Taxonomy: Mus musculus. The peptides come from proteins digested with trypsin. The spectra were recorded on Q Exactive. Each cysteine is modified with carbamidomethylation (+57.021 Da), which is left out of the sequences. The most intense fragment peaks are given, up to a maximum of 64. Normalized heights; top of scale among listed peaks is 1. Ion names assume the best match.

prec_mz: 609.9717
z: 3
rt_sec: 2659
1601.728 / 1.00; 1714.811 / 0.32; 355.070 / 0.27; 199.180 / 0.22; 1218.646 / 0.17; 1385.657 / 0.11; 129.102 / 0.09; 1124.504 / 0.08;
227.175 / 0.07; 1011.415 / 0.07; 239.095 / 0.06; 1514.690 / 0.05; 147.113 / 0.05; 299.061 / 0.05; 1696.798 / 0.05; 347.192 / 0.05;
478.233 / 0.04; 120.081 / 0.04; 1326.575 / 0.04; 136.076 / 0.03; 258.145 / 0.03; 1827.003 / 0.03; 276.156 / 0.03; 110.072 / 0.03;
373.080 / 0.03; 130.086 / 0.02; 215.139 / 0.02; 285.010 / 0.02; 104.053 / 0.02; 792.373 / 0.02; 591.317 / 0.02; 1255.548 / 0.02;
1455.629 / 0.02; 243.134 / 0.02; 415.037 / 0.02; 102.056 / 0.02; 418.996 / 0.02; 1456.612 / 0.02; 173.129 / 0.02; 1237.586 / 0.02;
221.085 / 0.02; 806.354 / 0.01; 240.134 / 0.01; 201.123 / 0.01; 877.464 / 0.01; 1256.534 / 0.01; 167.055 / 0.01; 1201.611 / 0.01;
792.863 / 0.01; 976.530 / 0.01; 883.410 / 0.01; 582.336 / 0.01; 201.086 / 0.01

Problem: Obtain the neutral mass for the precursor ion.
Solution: In daltons, 1826.893, from (m/z − 1.00728) × 3.

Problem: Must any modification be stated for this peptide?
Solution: Negative.

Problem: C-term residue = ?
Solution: Lysine, i.e. K.

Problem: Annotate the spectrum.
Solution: {"147.113": "y1", "276.156": "y2", "347.192": "y3", "478.233": "y4", "591.317": "y5", "1385.657": "y11", "1514.690": "y12", "1601.728": "y13", "1714.811": "y14", "227.175": "b2", "1237.586": "b10", "129.102": "y1-H2O", "130.086": "y1-NH3", "258.145": "y2-H2O", "792.863": "y13-NH3^2", "1696.798": "y14-H2O", "199.180": "a2", "173.129": "internal-LS-CO", "201.086": "internal-AE", "201.123": "internal-LS", "215.139": "internal-EI-CO", "243.134": "internal-EI", "102.056": "immonium E", "104.053": "immonium M", "136.076": "immonium Y"}

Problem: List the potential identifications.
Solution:
1. ILSEMRSQYEIMAEK - high, 99%

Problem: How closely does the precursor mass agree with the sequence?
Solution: Computed m/z 609.9708, giving +1.4 ppm error.

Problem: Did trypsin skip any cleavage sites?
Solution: 1 left uncut: after R6.

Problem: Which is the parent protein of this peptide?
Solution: Keratin, type I cytoskeletal 19 (Krt19, P19001), residues 251 to 265.

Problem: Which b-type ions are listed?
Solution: b2 and b10.